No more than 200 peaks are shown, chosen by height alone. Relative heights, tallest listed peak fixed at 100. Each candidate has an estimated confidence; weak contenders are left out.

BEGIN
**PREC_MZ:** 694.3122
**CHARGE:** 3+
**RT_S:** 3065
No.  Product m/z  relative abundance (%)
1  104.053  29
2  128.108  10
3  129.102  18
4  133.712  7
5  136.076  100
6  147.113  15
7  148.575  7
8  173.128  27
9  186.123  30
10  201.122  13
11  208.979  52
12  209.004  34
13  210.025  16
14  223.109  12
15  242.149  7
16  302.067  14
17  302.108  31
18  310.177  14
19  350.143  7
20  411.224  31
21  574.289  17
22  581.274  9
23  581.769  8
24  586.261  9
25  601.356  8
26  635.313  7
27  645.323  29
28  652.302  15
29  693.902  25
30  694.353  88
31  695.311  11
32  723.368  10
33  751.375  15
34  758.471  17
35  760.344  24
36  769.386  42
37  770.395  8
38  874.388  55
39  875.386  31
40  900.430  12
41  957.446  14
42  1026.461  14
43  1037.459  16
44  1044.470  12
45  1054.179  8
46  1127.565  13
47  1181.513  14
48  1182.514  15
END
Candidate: VTASHTTAMGSYNDAYTYK [99%]
Mass error: -2.9 ppm | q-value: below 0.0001 | Precursor neutral mass: 2079.915 Da
Matched peaks:
* 147.113 = y1 +K
* 310.177 = y2 +Y
* 411.224 = y3 +T
* 574.289 = y4 +Y
* 645.323 = y5 +A
* 760.344 = y6 +D
* 874.388 = y7 +N
* 1037.459 = y8 +Y
* 1181.513 = y10 +GS
* 201.122 = b2 +VT
* 769.386 = b8
* 900.430 = b9 +M
* 957.446 = b10 +G
* 1044.470 = b11 +S
* 129.102 = y1-H2O
* 751.375 = b8-H2O
* 1026.461 = b11-H2O
* 173.128 = a2
* 104.053 = immonium M
* 136.076 = immonium Y
* 770.395 = b8 13C
* 875.386 = y7 13C
* 1182.514 = y10 13C

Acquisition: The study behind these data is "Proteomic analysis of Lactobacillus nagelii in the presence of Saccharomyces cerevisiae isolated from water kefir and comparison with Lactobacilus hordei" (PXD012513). Sample conditions: organism: Liquorilactobacillus hordei; strain: TMW 1.1822; material: whole culture cells; treatment: none (single culture); time: 10 hour; medium: water kefir medium. The digesting enzyme was trypsin. Which instrument and fragmentation? Q Exactive HF and HCD.